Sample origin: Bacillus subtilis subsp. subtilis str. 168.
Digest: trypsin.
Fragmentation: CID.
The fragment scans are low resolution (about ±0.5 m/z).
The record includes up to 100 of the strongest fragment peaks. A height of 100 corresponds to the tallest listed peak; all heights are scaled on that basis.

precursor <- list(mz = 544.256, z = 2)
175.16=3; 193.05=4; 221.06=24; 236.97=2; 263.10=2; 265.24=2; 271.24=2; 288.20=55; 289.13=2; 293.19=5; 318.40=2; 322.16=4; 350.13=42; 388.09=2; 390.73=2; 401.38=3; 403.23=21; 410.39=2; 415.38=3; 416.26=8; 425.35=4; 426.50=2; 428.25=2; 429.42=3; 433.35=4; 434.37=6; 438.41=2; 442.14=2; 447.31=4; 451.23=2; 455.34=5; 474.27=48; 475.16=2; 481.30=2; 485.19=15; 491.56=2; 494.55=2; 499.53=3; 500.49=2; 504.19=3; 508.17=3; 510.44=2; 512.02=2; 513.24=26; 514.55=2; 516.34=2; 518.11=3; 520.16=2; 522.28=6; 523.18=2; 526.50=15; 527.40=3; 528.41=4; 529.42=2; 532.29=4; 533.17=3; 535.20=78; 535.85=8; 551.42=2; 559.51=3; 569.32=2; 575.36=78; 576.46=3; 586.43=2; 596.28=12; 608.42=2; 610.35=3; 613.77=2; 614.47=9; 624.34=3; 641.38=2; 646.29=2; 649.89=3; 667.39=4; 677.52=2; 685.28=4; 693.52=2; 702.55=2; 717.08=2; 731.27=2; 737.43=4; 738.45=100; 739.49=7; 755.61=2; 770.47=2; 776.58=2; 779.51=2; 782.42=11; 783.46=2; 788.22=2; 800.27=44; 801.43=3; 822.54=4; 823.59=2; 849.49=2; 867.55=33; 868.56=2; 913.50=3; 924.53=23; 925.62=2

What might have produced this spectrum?
YGEYTADLR
Conf.: 99%

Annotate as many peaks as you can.
y1	175.16
a2	193.05
b2	221.06
y2	288.20
a3	322.16
b3	350.13
y3	403.23
y4	474.27
y4 M+1	475.16
a4	485.19
b4	513.24
parent-H2O++	535.20
y5	575.36
y5 M+1	576.46
b5-H2O	596.28
b6	685.28
y6	738.45
y6 M+1	739.49
b7-H2O	782.42
b7-H2O M+1	783.46
b7	800.27
b7 M+1	801.43
y7-H2O	849.49
y7	867.55
y7 M+1	868.56
b8	913.50
y8	924.53
y8 M+1	925.62

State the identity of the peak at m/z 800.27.
m/z 800.27 represents b7, namely the first 7 residues (YGEYTAD), charge 1+.

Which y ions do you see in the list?
y1, y2, y3, y4, y5, y6, y7 and y8.

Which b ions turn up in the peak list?
b2, b3, b4, b6, b7 and b8.